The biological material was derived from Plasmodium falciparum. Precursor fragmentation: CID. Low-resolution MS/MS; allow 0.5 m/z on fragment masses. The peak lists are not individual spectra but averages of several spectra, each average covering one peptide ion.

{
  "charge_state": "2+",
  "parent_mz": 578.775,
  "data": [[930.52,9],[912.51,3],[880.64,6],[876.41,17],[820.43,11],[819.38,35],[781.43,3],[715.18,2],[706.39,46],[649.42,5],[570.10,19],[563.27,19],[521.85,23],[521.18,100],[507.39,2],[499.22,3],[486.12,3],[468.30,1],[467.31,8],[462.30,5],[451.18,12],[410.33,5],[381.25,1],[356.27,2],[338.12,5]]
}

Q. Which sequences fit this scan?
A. S(ph)LGINISNMK (prob. 99%)

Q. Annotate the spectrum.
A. 338.12: b3 | 410.33: y7²⁺ | 451.18: b4 | 462.30: y4-NH3 | 467.31: b5-H3PO4 | 468.30: b5-H3PO4 M+1 | 570.10: precursor-H2O²⁺ | 706.39: y6 | 781.43: b8-H3PO4 | 819.38: y7 | 820.43: y7 M+1 | 876.41: y8 | 912.51: b9-H3PO4

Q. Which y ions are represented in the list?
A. y6, y7 and y8.